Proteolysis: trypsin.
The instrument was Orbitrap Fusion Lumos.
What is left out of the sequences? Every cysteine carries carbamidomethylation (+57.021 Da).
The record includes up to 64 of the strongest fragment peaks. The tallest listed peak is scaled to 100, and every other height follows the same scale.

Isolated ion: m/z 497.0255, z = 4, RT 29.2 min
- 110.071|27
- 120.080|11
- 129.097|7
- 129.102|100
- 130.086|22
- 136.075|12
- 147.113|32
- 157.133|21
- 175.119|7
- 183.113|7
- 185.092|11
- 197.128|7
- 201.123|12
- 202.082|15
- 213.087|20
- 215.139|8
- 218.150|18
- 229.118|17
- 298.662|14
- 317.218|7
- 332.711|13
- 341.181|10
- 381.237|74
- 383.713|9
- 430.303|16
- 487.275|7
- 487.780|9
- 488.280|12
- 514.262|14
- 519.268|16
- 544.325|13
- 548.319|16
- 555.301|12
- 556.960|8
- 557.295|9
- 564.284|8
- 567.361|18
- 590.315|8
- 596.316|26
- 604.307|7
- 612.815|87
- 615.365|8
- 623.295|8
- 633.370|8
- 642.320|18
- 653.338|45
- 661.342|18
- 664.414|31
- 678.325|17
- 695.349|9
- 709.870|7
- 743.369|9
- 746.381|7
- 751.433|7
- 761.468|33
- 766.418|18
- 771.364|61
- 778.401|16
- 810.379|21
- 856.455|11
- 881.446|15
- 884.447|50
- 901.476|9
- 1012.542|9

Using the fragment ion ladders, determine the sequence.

Precursor record: m/z 497.0255 | charge 4+ | neutral mass 1984.073 Da.

Take water plus a proton (19.018) as the start and read the y series from the C-terminus:
y1 147.113: +128.095 = K
y2 218.150: +71.037 = A
y3 317.218: +99.068 = V
y4 430.303: +113.085 = L/I
y5 567.361: +137.058 = H
y6 664.414: +97.053 = P
y7 761.468: +97.054 = P
Subtracting the last y ion from MH+: 1223.61 = an unresolved gap

b ions in order from the N-terminus, measured from a proton (1.007):
b ion 514.262: +513.255 = an unresolved gap
b ion 642.320: +128.058 = Q
b ion 771.364: +129.044 = E
b ion 884.447: +113.083 = L/I
b ion 1012.542: +128.095 = K

Between the cleavages of b 1012.542 and y 761.468, by the precursor mass: 212.08 = a mass that would fit D + P

The steps fix [gap 513.255]QELK[gap 212.08]PPHLVAK, where a mass stands for residues that they leave open. Mass does not tell L from I, so L stands for either.

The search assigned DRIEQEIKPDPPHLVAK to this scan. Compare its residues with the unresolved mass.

DRIE weighs 513.255, for the gap of 513.255.
PD weighs 212.080, for the gap of 212.08.
Calculated mass 1984.074 Da; observed 1984.073 Da.

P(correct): 99%
Peaks accounted for: imm. H 110.071, y1-H2O 129.102, y1-NH3 130.086, y1 147.113, int PD-CO 185.092, y2-NH3 201.123, int PD 213.087, y2 218.150, y3 317.218, y6²⁺ 332.711, int KPD 341.181, y7²⁺ 381.237, y4 430.303, y9²⁺ 487.275, b4 514.262, b13³⁺ 519.268, int PPHLV 544.325, b9²⁺ 555.301, b14³⁺ 556.960, b14³⁺ 13C 557.295, y5 567.361, b10-NH3²⁺ 604.307, b10²⁺ 612.815, int PPHLVA 615.365, b5 642.320, b11²⁺ 661.342, y6 664.414, b12²⁺ 709.870, a6 743.369, y7 761.468, b6 771.364, b13²⁺ 778.401, a7 856.455, b7 884.447, b8 1012.542